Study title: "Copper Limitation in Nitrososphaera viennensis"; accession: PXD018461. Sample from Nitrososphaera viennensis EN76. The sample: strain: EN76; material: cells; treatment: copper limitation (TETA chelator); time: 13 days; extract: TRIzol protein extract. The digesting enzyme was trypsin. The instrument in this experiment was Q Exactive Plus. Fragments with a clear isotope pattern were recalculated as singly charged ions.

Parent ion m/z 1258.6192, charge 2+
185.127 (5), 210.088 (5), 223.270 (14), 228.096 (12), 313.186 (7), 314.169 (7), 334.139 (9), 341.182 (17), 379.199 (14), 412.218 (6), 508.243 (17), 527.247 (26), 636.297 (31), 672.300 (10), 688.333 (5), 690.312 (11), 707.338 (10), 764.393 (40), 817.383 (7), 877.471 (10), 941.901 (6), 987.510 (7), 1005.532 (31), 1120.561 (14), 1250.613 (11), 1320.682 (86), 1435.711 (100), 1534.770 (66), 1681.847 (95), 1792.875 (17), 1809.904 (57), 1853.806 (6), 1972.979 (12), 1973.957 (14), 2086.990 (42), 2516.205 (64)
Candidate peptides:
1. GTSLANYQFVDSIDQLKQEMTK 99%
Modified residues: none | Theoretical neutral mass: 2515.2265 Da | Precursor error: -1.0 ppm | Backbone bonds with an ion: 14 of 21 | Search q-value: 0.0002 | Protein: Putative translation elongation factor EF Tu-like protein (NVIE_000500, A0A060HF29) | Residues: 109-130 | Order not shown by the fragments: G1-A5, S12-I13, M20-K22
Ion assignments:
mz,ion
1435.711,y(12)
1681.847,y(14)
1320.682,y(11)
1534.770,y(13)
1809.904,y(15)
2086.990,y(17)
764.393,y(6)
636.297,y(5)
1005.532,y(8)
527.247,b(6)-NH3
508.243,y(4)
1792.875,y(15)-NH3
341.182,b(4)-H2O
379.199,y(3)
1120.561,y(9)
228.096,b(3)-H2O
1972.979,y(16)
690.312,b(7)-NH3
877.471,y(7)
707.338,b(7)
817.383,b(8)-H2O
987.510,y(8)-H2O
412.218,b(5)-H2O
185.127,internal-LA